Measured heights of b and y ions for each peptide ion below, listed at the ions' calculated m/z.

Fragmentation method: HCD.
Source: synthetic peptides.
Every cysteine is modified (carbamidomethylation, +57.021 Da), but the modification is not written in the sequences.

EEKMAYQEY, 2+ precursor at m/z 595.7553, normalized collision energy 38
[752.328, 3] (b6)
[589.265, 6] (b5)
[518.228, 6] (b4)
[387.187, 3] (b3)
[311.124, 2] (y2)
[259.092, 3] (b2)
[182.081, 100] (y1)

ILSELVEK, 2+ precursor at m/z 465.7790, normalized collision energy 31
[817.467, 35] (y7)
[704.383, 100] (y6)
[617.350, 5] (y5)
[488.308, 13] (y4)
[443.250, 7] (b4)
[375.224, 16] (y3)
[276.155, 18] (y2)
[227.175, 12] (b2)
[147.113, 7] (y1)

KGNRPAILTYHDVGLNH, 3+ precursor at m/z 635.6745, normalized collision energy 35
[1168.575, 1] (y10)
[1114.637, 15] (b10)
[1055.490, 4] (y9)
[954.443, 4] (y8)
[951.573, 8] (b9)
[888.961, 2] (y16^2)
[875.473, 8] (b16^2)
[850.526, 11] (b8)
[818.452, 5] (b15^2)
[791.379, 13] (y7)
[761.910, 17] (b14^2)
[737.442, 15] (b7)
[733.399, 10] (b13^2)
[683.865, 46] (b12^2)
[654.321, 20] (y6)
[626.352, 14] (b11^2)
[624.358, 8] (b6)
[584.791, 1] (y10^2)
[557.822, 5] (b10^2)
[539.294, 14] (y5)
[528.249, 3] (y9^2)
[477.725, 4] (y8^2)
[476.290, 13] (b9^2)
[456.268, 11] (b4)
[440.225, 16] (y4)
[425.767, 10] (b8^2)
[396.193, 22] (y7^2)
[383.204, 4] (y3)
[369.224, 13] (b7^2)
[312.682, 4] (b6^2)
[270.120, 24] (y2)
[156.077, 100] (y1)

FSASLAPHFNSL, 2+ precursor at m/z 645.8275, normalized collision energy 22
[1159.553, 3] (b11)
[1143.579, 19] (y11)
[1072.521, 9] (b10)
[1056.547, 68] (y10)
[985.510, 66] (y9)
[958.478, 5] (b9)
[898.478, 39] (y8)
[811.410, 3] (b8)
[785.394, 100] (y7)
[714.357, 93] (y6)
[617.304, 16] (y5)
[580.280, 23] (b11^2)
[577.298, 17] (b6)
[572.293, 6] (y11^2)
[536.764, 4] (b10^2)
[528.777, 18] (y10^2)
[506.261, 21] (b5)
[493.259, 3] (y9^2)
[480.245, 3] (y4)
[449.743, 4] (y8^2)
[393.177, 19] (b4)
[306.145, 6] (b3)
[235.108, 38] (b2)
[219.134, 11] (y2)
[132.102, 8] (y1)

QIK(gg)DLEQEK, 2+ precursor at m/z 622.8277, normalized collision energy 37
[1003.505, 26] (y7)
[761.368, 100] (y6)
[646.341, 40] (y5)
[533.257, 30] (y4)
[404.214, 24] (y3)
[276.155, 20] (y2)
[147.113, 87] (y1)

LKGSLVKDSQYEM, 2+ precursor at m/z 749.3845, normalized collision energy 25
[1348.711, 4] (b12)
[1256.583, 53] (y11)
[1219.668, 46] (b11)
[1199.561, 5] (y10)
[1112.529, 6] (y9)
[1056.605, 20] (b10)
[999.445, 15] (y8)
[928.546, 4] (b9)
[900.377, 20] (y7)
[841.514, 7] (b8)
[726.487, 8] (b7)
[692.842, 25] (y12^2)
[674.859, 100] (b12^2)
[610.338, 35] (b11^2)
[598.392, 25] (b6)
[528.806, 5] (b10^2)
[499.324, 9] (b5)
[442.164, 10] (y3)
[386.240, 5] (b4)
[299.208, 3] (b3)
[279.101, 12] (y2)
[242.186, 31] (b2)
[150.058, 6] (y1)

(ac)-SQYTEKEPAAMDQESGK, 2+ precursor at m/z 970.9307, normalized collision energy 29
[1521.653, 3] (b13)
[1520.690, 4] (y14)
[1419.642, 6] (y13)
[1393.594, 4] (b12)
[1290.599, 15] (y12)
[1278.567, 3] (b11)
[1162.505, 26] (y11)
[1147.527, 5] (b10)
[1076.490, 5] (b9)
[1033.462, 100] (y10)
[1005.452, 2] (b8)
[936.409, 6] (y9)
[908.400, 50] (b7)
[906.409, 4] (y16^2)
[865.372, 13] (y8)
[842.380, 10] (y15^2)
[825.851, 1] (b14^2)
[794.335, 14] (y7)
[779.357, 3] (b6)
[760.849, 7] (y14^2)
[710.325, 2] (y13^2)
[663.294, 15] (y6)
[645.803, 6] (y12^2)
[574.267, 1] (b10^2)
[548.267, 20] (y5)
[522.219, 21] (b4)
[421.172, 26] (b3)
[420.209, 9] (y4)
[291.166, 25] (y3)
[258.108, 18] (b2)
[204.134, 11] (y2)
[147.113, 5] (y1)

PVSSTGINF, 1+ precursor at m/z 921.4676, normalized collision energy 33
[756.389, 22] (b8)
[725.346, 6] (y7)
[642.346, 36] (b7)
[638.314, 6] (y6)
[551.282, 10] (y5)
[529.262, 52] (b6)
[472.240, 19] (b5)
[371.193, 30] (b4)
[284.160, 100] (b3)
[280.129, 55] (y2)
[197.128, 68] (b2)
[166.086, 5] (y1)

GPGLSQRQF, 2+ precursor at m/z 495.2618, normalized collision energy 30
[835.442, 62] (y7)
[824.437, 3] (b8)
[778.421, 16] (y6)
[696.379, 5] (b7)
[665.337, 100] (y5)
[578.305, 17] (y4)
[466.751, 34] (y8^2)
[450.246, 8] (y3)
[412.722, 5] (b8^2)
[412.219, 2] (b5)
[325.187, 12] (b4)
[294.145, 2] (y2)
[212.103, 38] (b3)
[166.086, 4] (y1)
[155.081, 25] (b2)

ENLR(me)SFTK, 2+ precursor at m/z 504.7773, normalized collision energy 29
[862.442, 100] (b7)
[765.462, 27] (y6)
[761.394, 78] (b6)
[652.378, 6] (y5)
[614.326, 6] (b5)
[482.261, 17] (y4)
[440.256, 53] (y7^2)
[395.229, 6] (y3)
[383.235, 6] (y6^2)
[248.160, 55] (y2)
[244.093, 16] (b2)
[147.113, 90] (y1)

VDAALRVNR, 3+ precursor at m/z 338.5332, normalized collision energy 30
[626.362, 2] (b6)
[457.762, 100] (y8^2)
[400.248, 85] (y7^2)
[388.230, 9] (y3)
[364.730, 8] (y6^2)
[329.211, 3] (y5^2)
[289.162, 4] (y2)
[215.103, 5] (b2)
[175.119, 17] (y1)

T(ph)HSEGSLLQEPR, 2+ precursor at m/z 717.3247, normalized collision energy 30
[1115.569, 99] (y10)
[1028.537, 57] (y9)
[899.495, 54] (y8)
[842.473, 21] (y7)
[755.441, 17] (y6)
[642.357, 30] (y5)
[626.818, 40] (y11^2)
[535.155, 2] (b4)
[529.273, 21] (y4)
[406.112, 2] (b3)
[401.214, 17] (y3)
[319.080, 15] (b2)
[272.172, 100] (y2)
[175.119, 5] (y1)

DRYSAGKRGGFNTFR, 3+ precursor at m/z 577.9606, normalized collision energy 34
[798.389, 43] (y7)
[779.381, 29] (b14^2)
[730.873, 86] (y13^2)
[705.847, 14] (b13^2)
[655.323, 29] (b12^2)
[649.342, 57] (y12^2)
[605.826, 29] (y11^2)
[467.746, 14] (b8^2)
[175.119, 100] (y1)